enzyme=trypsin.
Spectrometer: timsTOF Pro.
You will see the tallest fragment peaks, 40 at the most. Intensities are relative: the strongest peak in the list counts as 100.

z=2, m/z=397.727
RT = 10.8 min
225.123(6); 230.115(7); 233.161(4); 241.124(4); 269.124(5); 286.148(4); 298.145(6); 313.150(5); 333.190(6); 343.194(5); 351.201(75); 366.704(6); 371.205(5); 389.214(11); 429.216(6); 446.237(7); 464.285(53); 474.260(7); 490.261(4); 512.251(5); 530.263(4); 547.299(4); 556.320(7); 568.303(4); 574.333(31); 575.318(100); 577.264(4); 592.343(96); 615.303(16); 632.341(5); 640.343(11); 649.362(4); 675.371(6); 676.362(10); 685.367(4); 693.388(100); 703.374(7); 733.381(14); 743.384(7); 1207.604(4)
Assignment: TTQLFGK [90%]
Molecular formula: C36H59N9O11
Calculated monoisotopic mass: 793.4334 Da
Share of listed intensity explained: 71%
Bonds covered: 4 of 6
Protein match: Methyl-accepting chemotaxis protein McpR, putative (CC_2810, Q9A4M0)
Protein's organism: Caulobacter vibrioides
Observed mass: 793.439 Da
Ions assigned:
internal-TQ 230.12
b3-18 313.15
y3-18 333.19
y3 351.20
p-17^2 389.21
internal-QLFG 446.24
y4 464.29
y5-17 575.32
y5 592.34
y6-18 675.37
y6-17 676.36
y6 693.39